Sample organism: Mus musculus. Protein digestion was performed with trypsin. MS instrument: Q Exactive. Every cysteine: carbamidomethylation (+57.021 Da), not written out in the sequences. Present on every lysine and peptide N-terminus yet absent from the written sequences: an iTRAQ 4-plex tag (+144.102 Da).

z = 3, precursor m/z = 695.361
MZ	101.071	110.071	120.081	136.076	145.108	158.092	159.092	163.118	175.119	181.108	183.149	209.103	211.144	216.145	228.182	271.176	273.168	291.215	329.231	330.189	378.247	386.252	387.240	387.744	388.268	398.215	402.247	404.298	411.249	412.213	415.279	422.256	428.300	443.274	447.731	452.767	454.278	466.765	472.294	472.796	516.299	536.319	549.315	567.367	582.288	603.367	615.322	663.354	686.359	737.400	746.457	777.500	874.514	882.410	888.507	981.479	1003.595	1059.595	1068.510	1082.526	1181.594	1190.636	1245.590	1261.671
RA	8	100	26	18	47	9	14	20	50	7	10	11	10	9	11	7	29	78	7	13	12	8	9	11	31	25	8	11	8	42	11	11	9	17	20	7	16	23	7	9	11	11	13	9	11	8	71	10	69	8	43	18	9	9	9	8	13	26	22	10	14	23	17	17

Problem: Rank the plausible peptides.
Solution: ANIGDAHAMGQQPITFLR, 0.99

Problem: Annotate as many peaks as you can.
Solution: 101.071 -> Q immonium, 110.071 -> H immonium, 120.081 -> F immonium, 145.108 -> intact tag, 158.092 -> y1-NH3, 175.119 -> y1, 181.108 -> int. AH-CO, 183.149 -> int. PI-CO, 209.103 -> int. AH, 211.144 -> int. PI, 216.145 -> b1, 271.176 -> y2-NH3, 330.189 -> b2, 412.213 -> b7++, 415.279 -> a3, 443.274 -> b3, 447.731 -> b8++, 536.319 -> y4, 615.322 -> b5, 686.359 -> b6, 746.457 -> y6, 874.514 -> y7, 1059.595 -> y9, 1082.526 -> b10, 1190.636 -> y10, 1261.671 -> y11

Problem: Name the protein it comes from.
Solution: Alanine aminotransferase 2 (Gpt2, Q8BGT5), residues 93 to 110.

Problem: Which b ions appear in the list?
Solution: b1, b2, b3, b5, b6, b7, b8 and b10.

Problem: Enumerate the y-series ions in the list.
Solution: y1, y4, y6, y7, y9, y10 and y11.

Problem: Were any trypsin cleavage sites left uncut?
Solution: There are none.